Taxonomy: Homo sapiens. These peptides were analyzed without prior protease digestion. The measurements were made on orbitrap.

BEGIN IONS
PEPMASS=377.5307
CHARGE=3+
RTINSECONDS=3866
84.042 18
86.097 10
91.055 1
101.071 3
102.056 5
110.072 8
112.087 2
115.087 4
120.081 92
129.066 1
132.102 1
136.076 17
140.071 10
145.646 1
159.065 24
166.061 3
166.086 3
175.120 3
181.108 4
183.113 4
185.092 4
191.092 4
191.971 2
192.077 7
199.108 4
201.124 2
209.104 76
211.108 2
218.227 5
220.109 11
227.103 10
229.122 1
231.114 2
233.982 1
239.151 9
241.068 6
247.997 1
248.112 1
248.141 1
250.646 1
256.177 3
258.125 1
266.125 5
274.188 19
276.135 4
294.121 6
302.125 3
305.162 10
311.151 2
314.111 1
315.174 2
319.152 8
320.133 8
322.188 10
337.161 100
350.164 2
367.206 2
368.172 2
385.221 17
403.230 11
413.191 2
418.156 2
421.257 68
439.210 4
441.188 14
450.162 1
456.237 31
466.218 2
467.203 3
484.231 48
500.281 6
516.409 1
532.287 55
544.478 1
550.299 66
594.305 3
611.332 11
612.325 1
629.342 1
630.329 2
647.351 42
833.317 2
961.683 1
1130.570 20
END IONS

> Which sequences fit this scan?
{"AHQFPEVRF": "99%"}

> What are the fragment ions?
b3 337.16; Imm-F 120.08; b2 209.10; y3 421.26; y4 550.30; y4-H2O 532.29; b4 484.23; y5 647.35; a4 456.24; parent 1130.57; internal-EVR 385.22; y2 322.19; y2-NH3 305.16; internal-PE 227.10; Imm-H 110.07; b3-H2O 319.15; b3-NH3 320.13; Imm-E 102.06; internal-HQ 266.13; internal-PE-CO 199.11; internal-QF 276.14; a2 181.11; b2-H2O 191.09; b4-NH3 467.20; Imm-Q 101.07; internal-VR 256.18; y1 166.09; y5-H2O²⁺ 315.17; internal-HQF 413.19; y5-NH3 630.33; Imm-R-NH3 112.09; b4-H2O 466.22; internal-EVR-H2O 367.21; y5-H2O 629.34; internal-QF-CO 248.14

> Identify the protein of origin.
BOS complex subunit NCLN (NCLN, Q969V3), residues 346 to 354.

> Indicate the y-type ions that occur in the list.
y1, y2, y3, y4 and y5.

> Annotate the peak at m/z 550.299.
The peak at m/z 550.299 belongs to y4, i.e. the last 4 residues (EVRF), charge 1+.